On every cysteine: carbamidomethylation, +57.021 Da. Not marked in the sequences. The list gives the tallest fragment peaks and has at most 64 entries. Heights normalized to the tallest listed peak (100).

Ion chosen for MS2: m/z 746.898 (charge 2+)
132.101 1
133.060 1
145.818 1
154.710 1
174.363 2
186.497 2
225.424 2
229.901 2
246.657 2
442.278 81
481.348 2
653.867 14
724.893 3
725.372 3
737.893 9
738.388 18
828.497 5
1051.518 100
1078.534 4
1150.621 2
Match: ADRELTHLDPLGR
Confidence: high, 90%
Also possible: -
Chemical formula: C63H105N21O21; Intensity explained: 88%; Bond coverage: 3 of 12; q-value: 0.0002; Observed mass: 1491.781 Da; Order taken from the database: A1-D2, E4-D9, P10-R13
Matched peaks:
442.278,y4
1150.621,y10
653.867,y11²⁺
1051.518,b9
737.893,p-H2O²⁺
738.388,p-NH3²⁺

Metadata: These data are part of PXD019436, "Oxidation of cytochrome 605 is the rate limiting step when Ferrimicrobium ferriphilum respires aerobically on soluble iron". Material from Ferrimicrobium acidiphilum DSM 19497 was analysed. Conditions of this sample: strain: DSM 19497; material: cells. Proteolysis was carried out with trypsin. The instrument in this experiment was Orbitrap Fusion; ions were fragmented by HCD.